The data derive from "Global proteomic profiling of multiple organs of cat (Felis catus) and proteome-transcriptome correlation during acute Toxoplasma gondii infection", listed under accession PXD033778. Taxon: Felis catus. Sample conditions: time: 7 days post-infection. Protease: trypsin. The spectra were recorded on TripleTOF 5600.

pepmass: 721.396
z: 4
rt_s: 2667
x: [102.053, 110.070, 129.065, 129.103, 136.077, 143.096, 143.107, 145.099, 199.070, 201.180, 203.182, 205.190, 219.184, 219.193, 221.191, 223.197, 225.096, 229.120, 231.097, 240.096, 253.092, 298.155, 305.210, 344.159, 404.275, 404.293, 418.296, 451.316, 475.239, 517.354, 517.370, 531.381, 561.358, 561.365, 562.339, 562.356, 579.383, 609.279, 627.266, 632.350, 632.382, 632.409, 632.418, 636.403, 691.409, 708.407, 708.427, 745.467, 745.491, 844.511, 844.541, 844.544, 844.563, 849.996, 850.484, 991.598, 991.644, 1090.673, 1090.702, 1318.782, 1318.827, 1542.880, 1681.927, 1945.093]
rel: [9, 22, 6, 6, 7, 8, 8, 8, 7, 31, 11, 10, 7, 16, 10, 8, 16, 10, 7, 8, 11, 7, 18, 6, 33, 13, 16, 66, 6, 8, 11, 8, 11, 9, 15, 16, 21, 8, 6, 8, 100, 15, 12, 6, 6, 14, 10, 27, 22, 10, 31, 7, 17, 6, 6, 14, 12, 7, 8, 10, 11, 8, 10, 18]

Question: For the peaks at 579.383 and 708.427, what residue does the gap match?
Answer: The distance between the peaks is 129.044, which fits the residue mass of glutamate (E), 129.043.

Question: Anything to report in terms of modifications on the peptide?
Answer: Yes, record an iTRAQ 8-plex tag on the N-terminus and an iTRAQ 8-plex tag on K20.

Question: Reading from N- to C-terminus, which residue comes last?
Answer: It is lysine (K).

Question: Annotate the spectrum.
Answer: 451.316 = y1, 579.383 = y2, 708.427 = y3, 404.275 = b1, 517.370 = b2, 632.382 = b3, 745.467 = b4, 844.544 = b5, 991.598 = b6, 1090.673 = b7, 1318.782 = b9, 1542.880 = b11, 1945.093 = b15, 561.365 = y2-H2O, 562.356 = y2-NH3, 225.096 = int. HS, 231.097 = int. TE, 253.092 = int. DH, 102.053 = E immonium, 110.070 = H immonium, 305.210 = tag ion

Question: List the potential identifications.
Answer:
* (itraq8)-VLDIVFVLDHSSSIDTEEQK(itraq8) (99%)